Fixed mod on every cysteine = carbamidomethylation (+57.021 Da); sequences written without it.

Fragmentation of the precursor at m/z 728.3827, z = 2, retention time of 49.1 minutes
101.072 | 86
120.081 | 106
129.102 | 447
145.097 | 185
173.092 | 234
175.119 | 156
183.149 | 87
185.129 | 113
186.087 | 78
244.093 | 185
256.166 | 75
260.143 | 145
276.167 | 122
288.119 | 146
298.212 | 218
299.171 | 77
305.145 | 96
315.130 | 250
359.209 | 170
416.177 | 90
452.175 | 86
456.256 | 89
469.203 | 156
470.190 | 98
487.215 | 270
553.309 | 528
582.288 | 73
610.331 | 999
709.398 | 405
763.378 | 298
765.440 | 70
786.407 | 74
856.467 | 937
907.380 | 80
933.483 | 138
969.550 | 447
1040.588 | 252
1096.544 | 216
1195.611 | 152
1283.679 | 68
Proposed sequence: TADQAIFVGPPPSR (99%)
Chemical formula: C65H102N18O20
Calculated mass: 1454.7518 Da
Share of listed intensity explained: 69%
Bonds covered: 10 of 13
From protein: Propionyl-CoA carboxylase, alpha subunit (pccA, Q1DDA2)
Species: Myxococcus xanthus
Neutral mass: 1454.751 Da
Residues the ladder does not order: T1-A2, P11-S13
Peaks accounted for: 610.33 (y6); 856.47 (y8); 553.31 (y5); 969.55 (y9); 709.40 (y7); 487.22 (b5); 1040.59 (y10); 315.13 (internal ADQ); 173.09 (b2); 145.10 (a2); 244.09 (internal DQ); 175.12 (y1); 469.20 (b5-18); 288.12 (b3); 185.13 (internal AI); 120.08 (F immonium); 470.19 (b5-17); 416.18 (b4); 456.26 (y4); 101.07 (Q immonium); 582.29 (b6-18); 1283.68 (y12)

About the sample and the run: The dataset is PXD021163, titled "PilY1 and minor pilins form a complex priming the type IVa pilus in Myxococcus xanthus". Species: Myxococcus xanthus DK 1622. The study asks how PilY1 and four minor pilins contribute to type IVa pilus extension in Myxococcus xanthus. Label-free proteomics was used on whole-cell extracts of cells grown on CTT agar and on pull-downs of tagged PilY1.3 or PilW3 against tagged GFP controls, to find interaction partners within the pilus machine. Sample conditions: strain: DK1622 derivative. Enzyme used for proteolysis: trypsin. The instrument in this experiment was Q Exactive.